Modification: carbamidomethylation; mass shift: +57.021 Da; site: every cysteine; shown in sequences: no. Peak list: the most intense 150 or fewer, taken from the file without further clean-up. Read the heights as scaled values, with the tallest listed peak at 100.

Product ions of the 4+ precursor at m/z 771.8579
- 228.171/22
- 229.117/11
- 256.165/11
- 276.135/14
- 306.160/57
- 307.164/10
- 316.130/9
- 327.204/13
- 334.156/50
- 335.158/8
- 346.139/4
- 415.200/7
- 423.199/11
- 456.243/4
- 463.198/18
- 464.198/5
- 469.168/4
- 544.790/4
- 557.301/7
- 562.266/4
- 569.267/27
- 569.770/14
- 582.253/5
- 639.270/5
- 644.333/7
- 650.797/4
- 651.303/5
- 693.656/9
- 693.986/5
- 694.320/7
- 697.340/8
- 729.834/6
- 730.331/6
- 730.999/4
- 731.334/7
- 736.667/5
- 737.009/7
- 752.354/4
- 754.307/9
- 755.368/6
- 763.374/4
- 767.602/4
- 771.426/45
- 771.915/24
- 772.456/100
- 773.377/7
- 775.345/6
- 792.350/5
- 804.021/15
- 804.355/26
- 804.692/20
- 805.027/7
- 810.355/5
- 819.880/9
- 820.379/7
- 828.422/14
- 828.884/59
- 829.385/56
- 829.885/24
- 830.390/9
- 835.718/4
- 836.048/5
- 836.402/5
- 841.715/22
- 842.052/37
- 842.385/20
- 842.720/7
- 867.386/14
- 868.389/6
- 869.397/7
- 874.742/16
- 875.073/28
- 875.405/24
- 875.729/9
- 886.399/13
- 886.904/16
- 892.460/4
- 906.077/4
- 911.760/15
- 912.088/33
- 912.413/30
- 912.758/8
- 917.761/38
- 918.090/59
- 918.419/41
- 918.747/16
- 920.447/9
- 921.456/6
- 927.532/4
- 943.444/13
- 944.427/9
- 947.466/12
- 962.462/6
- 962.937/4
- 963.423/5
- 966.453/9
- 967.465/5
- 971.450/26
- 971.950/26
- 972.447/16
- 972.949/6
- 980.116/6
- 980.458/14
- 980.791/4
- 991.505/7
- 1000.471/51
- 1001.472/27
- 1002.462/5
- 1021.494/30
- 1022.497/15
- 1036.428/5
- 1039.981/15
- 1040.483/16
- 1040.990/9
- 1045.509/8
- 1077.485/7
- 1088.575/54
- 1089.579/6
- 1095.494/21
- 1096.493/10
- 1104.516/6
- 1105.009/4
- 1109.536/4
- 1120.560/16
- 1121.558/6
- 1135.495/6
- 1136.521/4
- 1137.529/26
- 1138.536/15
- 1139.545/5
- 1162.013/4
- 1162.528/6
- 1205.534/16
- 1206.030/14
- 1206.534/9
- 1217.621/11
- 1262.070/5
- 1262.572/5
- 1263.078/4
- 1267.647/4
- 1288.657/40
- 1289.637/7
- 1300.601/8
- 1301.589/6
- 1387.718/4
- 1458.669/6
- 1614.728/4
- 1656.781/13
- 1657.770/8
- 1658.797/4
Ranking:
* FWEVISDEHGIDPTGTYHGDSD[Dehydrated]LQLDR: 35%
* FWEVISDEHGIDPTGTYHGDSDLQLD[Dehydrated]R: 35%
* FWEVISDEHGIDPTGTYHGDS[Dehydrated]DLQLDR: 15%
* FWEVISDEHGIDPTGTYHGD[Dehydrated]SDLQLDR: 5%
From protein: Tubulin beta chain (TUBB, P07437) | Location: 20-46 | Protein's organism: Homo sapiens | Measured neutral mass: 3083.402 Da
Labelled peaks for the leading candidate:
229.117 int EV
306.160 a2+
307.164 a2+ 13C
316.130 int WE
334.156 b2+
335.158 b2+ 13C
415.200 int WEV
423.199 int HGID
463.198 b3+
464.198 b3+ 13C
469.168 int SDEH
562.266 b4+
569.267 y10++
569.770 y10++ 13C
650.797 y11++
651.303 y11++ 13C
693.656 y19+++
693.986 y19+++ 13C
694.320 y19+++ 13C2
729.834 y13++
730.331 y13++ 13C
736.667 y20+++
767.602 precursor-NH3++++
804.021 y22+++
804.355 y22+++ 13C
804.692 y22+++ 13C2
805.027 y22+++ 13C3
819.880 y15-H2O++
820.379 y15-H2O++ 13C
828.422 y7+
828.884 y15++
829.385 y15++ 13C
829.885 y15++ 13C2
830.390 y15++ 13C3
841.715 y23+++
842.052 y23+++ 13C
842.385 y23+++ 13C2
842.720 y23+++ 13C3
874.742 y24+++
875.073 y24+++ 13C
875.405 y24+++ 13C2
886.399 y16++
886.904 y16++ 13C
917.761 y25+++
918.090 y25+++ 13C
918.419 y25+++ 13C2
918.747 y25+++ 13C3
943.444 y8+
962.937 y18-NH3++
971.450 y18++
971.950 y18++ 13C
972.447 y18++ 13C2
972.949 y18++ 13C3
1000.471 y9+
1001.472 y9+ 13C
1039.981 y19++
1040.483 y19++ 13C
1040.990 y19++ 13C2
1095.494 y20-H2O++
1137.529 y10+
1138.536 y10+ 13C
1139.545 y10+ 13C2
1162.013 y21++
1205.534 y22++
1206.030 y22++ 13C
1206.534 y22++ 13C2
1262.070 y23++
1262.572 y23++ 13C
1263.078 y23++ 13C2
1300.601 y11+
1458.669 y13+

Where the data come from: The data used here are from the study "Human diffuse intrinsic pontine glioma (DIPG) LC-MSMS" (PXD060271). The sample was obtained from Homo sapiens. Protease: trypsin. MS/MS on Q Exactive HF, fragmentation by HCD.